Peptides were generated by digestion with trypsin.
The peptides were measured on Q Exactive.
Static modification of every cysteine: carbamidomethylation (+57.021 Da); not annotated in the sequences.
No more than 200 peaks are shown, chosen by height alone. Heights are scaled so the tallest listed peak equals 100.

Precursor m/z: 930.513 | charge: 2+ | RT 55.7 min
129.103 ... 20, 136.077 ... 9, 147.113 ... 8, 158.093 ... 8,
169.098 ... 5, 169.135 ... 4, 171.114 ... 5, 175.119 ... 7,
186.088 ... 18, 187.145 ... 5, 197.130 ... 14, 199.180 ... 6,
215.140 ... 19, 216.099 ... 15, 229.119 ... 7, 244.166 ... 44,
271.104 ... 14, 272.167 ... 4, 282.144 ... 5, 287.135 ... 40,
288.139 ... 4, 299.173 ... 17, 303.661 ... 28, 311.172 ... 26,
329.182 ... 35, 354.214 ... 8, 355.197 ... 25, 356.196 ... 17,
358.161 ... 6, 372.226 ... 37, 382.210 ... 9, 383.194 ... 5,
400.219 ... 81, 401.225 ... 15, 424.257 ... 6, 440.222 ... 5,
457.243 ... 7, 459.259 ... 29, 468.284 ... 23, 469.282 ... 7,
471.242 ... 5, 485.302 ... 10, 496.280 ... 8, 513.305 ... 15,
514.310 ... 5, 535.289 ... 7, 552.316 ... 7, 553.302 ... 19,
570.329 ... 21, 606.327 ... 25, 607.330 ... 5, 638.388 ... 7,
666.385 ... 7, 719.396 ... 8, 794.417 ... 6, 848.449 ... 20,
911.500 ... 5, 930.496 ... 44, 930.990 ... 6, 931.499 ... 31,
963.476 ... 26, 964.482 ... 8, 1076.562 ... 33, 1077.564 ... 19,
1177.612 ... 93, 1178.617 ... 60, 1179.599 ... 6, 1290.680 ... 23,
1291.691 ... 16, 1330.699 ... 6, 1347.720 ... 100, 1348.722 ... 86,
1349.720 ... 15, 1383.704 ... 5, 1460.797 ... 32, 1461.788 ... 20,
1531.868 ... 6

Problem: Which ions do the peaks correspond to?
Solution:
- 129.10: y1-18
- 147.11: y1
- 158.09: internal NA-28
- 171.11: internal LG
- 186.09: internal NA
- 187.15: a2
- 197.13: b2-18
- 215.14: b2
- 216.10: internal TN
- 229.12: internal LD
- 244.17: y2
- 287.14: internal TNA
- 288.14: internal TNA iso1
- 299.17: internal NAL
- 311.17: b3-18
- 329.18: b3
- 354.21: y3-18
- 355.20: y3-17
- 356.20: internal NALG
- 358.16: internal LDE
- 372.23: y3
- 382.21: b4-18
- 383.19: b4-17
- 400.22: b4
- 401.23: b4 iso1
- 459.26: y4
- 471.24: internal LDEL
- 496.28: b5-17
- 513.31: b5
- 514.31: b5 iso1
- 552.32: b6-18
- 553.30: b6-17
- 570.33: b6
- 606.33: y5
- 607.33: y5 iso1
- 666.39: b7-17
- 848.45: y7
- 963.48: y8
- 964.48: y8 iso1
- 1076.56: y9
- 1077.56: y9 iso1
- 1177.61: y10
- 1178.62: y10 iso1
- 1290.68: y11
- 1291.69: y11 iso1
- 1330.70: y12-17
- 1347.72: y12
- 1348.72: y12 iso1
- 1349.72: y12 iso2
- 1460.80: y13
- 1461.79: y13 iso1

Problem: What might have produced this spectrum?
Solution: LTNALGITLDELFSQPK
Match confidence: near certain

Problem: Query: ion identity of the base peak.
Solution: The ion observed at m/z 1347.720 is y12. It represents the last 12 residues (GITLDELFSQPK), charge 1+.

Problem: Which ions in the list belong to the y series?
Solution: y1, y2, y3, y4, y5, y7, y8, y9, y10, y11, y12 and y13.

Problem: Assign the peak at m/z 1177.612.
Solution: m/z 1177.612 is identified as y10, representing the last 10 residues (TLDELFSQPK), charge 1+.